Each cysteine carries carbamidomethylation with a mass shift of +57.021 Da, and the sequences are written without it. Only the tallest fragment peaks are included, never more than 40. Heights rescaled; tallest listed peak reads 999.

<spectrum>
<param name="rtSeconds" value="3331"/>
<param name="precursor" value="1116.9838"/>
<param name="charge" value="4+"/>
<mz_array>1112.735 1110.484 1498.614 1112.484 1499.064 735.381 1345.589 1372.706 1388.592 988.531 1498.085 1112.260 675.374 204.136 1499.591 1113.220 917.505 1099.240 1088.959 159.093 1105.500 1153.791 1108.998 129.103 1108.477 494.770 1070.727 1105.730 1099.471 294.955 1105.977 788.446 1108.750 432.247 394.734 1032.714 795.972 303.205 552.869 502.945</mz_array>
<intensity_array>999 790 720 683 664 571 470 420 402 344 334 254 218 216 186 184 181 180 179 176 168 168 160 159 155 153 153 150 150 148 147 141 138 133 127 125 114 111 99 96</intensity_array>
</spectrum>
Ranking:
1. (ac)-RCQPGMFCAAWALECTHCELLSDCPPGTEAELKDEVGK (0.60)
2. another sequence or form (0.40)
Measured neutral mass: 4463.906 Da
Fragment ions: {"129.103": "y(1)-H2O", "159.093": "immonium W", "204.136": "y(2)", "303.205": "y(3)", "394.734": "y(7)++", "432.247": "y(4)", "494.770": "y(9)++", "675.374": "y(6)", "735.381": "y(14)++", "788.446": "y(7)", "917.505": "y(8)", "988.531": "y(9)", "1112.484": "precursor-H2O++++", "1112.735": "precursor-NH3++++", "1372.706": "y(13)", "1498.614": "b(24)++"}

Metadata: Sampled organism(s): Homo sapiens. For these spectra the fragmentation method was HCD.